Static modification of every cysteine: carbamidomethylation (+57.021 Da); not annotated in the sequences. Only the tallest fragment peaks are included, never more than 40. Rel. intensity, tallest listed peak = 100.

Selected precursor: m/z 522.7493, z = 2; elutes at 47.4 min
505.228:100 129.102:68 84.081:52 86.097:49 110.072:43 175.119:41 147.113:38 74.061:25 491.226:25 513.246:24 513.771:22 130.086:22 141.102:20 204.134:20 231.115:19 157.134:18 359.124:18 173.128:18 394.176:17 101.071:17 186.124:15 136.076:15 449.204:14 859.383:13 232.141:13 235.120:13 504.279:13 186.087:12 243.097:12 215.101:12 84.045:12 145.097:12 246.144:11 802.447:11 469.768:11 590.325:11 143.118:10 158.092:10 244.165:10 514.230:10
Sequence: GQSMEIHSR (85%); something else (15%)
Modifications: none
Calculated mass: 1043.4818 Da
Explained intensity: 22%
Cleavages seen: 2 of 8
Measured neutral mass: 1043.484 Da
Order taken from the database: G1-Q2, S3-S8
Peak assignments: 84.045 [Imm-E-H2O], 86.097 [Imm-L/I], 101.071 [Imm-Q], 110.072 [Imm-H], 158.092 [a2], 175.119 [y1], 186.087 [b2], 514.230 [prec-NH3 2+]

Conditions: Proteins extracted in 2% SDC with sonication, reduced, alkylated and digested twice with trypsin, desalted on C18 tips; label-free reverse-phase nanoLC (180 min gradient) on a Q Exactive Plus, positive mode, top-10 HCD. Conditions of this sample: organism: Synechococcus; treatment: cyanophage infection. Protein digestion was performed with trypsin. Dissociation method: HCD.